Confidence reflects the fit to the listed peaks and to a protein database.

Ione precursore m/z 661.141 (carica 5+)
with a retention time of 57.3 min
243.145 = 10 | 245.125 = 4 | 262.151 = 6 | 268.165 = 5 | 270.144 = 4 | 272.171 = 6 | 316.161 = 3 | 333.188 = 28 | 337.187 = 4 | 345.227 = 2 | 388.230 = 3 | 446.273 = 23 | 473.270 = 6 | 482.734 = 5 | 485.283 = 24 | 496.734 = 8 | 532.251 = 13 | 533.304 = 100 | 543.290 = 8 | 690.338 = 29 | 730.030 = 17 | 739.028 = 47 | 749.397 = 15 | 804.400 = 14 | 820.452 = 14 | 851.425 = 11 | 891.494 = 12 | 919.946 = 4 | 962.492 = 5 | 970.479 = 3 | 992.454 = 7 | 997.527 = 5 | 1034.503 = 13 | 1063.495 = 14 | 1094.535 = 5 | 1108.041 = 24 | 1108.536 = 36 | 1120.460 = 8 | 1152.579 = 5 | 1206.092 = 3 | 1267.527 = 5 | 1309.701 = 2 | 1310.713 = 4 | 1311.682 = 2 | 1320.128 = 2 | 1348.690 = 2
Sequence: YGDVRTYHAPAQQLTHTQFPVASSISLASR (probable)
Share of listed intensity explained: 69% | Bond coverage: 13 of 29 | From protein: Msx2-interacting protein (Spen, Q62504) | Organism: Mus musculus | Neutral mass: 3300.669 Da | Residues the ladder does not order: Y1-H8, P10-T15, P20-V21, S23-I25, S29-R30
What each peak is: 245.125 [y2-17] | 262.151 [y2] | 268.165 [int PVA] | 316.161 [y3-17] | 333.188 [y3] | 446.273 [y4] | 496.734 [b8(2+)] | 532.251 [b9(2+)] | 533.304 [y5] | 739.028 [b19(3+)] | 804.400 [b21(3+)] | 820.452 [y8] | 851.425 [b15(2+)] | 891.494 [y9] | 919.946 [b16(2+)] | 970.479 [b17(2+)] | 992.454 [b8] | 1034.503 [b18(2+)] | 1063.495 [b9] | 1108.041 [b19(2+)] | 1108.536 [b19(2+)+i] | 1206.092 [b21(2+)] | 1320.128 [b24-17(2+)]

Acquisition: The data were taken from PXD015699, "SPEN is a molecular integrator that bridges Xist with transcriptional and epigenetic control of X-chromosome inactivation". The origin of the sample is Mus musculus. Sample details: material: nuclear extract; extract: GFP-trap immunoprecipitate. Protein cleavage by trypsin. MS/MS on Q Exactive HF-X, fragmentation by HCD.